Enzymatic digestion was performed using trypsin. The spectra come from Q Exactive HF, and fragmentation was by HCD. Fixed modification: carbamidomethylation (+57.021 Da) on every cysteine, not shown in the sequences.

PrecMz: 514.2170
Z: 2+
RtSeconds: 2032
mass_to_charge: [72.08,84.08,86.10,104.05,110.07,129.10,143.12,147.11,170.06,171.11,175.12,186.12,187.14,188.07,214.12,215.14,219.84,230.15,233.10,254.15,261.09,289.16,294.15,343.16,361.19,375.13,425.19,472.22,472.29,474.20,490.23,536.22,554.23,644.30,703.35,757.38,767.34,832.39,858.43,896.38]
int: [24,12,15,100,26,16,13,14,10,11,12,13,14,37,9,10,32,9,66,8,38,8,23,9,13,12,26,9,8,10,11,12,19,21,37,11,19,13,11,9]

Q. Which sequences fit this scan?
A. MENVEMM[Oxidation]K (very likely)

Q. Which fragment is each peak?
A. 72.08 V immonium; 84.08 K-NH3 immonium; 104.05 M immonium; 129.10 y1-H2O; 147.11 y1; 186.12 NV-CO internal; 214.12 NV internal; 230.15 y2-CH4SO; 233.10 a2; 261.09 b2; 294.15 y2; 343.16 ENV internal; 361.19 y3-CH4SO; 375.13 b3; 425.19 y3; 474.20 b4; 490.23 y4-CH4SO; 536.22 y4-H2O; 554.23 y4; 703.35 y6-CH4SO; 767.34 y6; 832.39 y7-CH4SO; 896.38 y7

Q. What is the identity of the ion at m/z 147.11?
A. The signal at m/z 147.11 is annotated y1: the last residue (K), charge 1+.

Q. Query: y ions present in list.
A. y1, y2, y3, y4, y6 and y7.

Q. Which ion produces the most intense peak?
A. m/z 104.05 is due to M immonium, that is, the immonium ion of methionine.

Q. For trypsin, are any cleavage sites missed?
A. No missed sites.